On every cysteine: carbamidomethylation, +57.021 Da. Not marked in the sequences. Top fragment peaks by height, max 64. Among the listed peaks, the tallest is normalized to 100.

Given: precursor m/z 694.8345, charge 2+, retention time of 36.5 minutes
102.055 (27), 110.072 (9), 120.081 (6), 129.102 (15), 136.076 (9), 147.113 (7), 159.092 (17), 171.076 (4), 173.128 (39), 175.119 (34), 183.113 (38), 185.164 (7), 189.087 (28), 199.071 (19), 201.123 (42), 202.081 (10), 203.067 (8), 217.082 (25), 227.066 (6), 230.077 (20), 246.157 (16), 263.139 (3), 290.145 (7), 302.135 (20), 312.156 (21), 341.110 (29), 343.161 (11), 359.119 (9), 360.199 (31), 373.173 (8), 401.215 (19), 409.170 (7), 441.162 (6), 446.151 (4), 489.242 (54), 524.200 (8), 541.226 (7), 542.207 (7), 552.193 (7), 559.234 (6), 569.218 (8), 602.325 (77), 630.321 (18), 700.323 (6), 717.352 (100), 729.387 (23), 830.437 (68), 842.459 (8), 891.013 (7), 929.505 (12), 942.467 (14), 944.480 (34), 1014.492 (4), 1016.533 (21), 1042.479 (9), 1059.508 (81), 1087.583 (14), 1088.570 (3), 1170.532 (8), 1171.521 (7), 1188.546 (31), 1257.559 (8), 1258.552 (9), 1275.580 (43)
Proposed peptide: ISEDNLDIENAR [toss-up]; else LSEDNLDIENAR [toss-up]
These differ only by I and L, which have the same mass.
Precursor neutral mass: 1387.654 Da
Peak assignments for the first candidate:
| m/z | ion |
|---|---|
| 175.119 | y1 |
| 246.157 | y2 |
| 360.199 | y3 |
| 489.242 | y4 |
| 602.325 | y5 |
| 717.352 | y6 |
| 830.437 | y7 |
| 944.480 | y8 |
| 1059.508 | y9 |
| 1188.546 | y10 |
| 1275.580 | y11 |
| 201.123 | b2 |
| 559.234 | b5 |
| 700.323 | y6-NH3 |
| 1042.479 | y9-NH3 |
| 1170.532 | y10-H2O |
| 1171.521 | y10-NH3 |
| 1257.559 | y11-H2O |
| 1258.552 | y11-NH3 |
| 183.113 | b2-H2O |
| 312.156 | b3-H2O |
| 541.226 | b5-H2O |
| 542.207 | b5-NH3 |
| 173.128 | a2 |
| 189.087 | internal SE-CO |
| 199.071 | internal SE-H2O |
| 202.081 | internal DN-CO |
| 217.082 | internal SE |
| 230.077 | internal DN |
| 341.110 | internal EDN-H2O |
| 343.161 | internal DNL |
| 359.119 | internal EDN |
| 446.151 | internal SEDN |
| 102.055 | imm E |

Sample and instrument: The analysed material came from Myxococcus xanthus DK 1622. Sample details: strain: DK1622 derivative. Proteins were cut into peptides with trypsin. Note that the instrument was Q Exactive.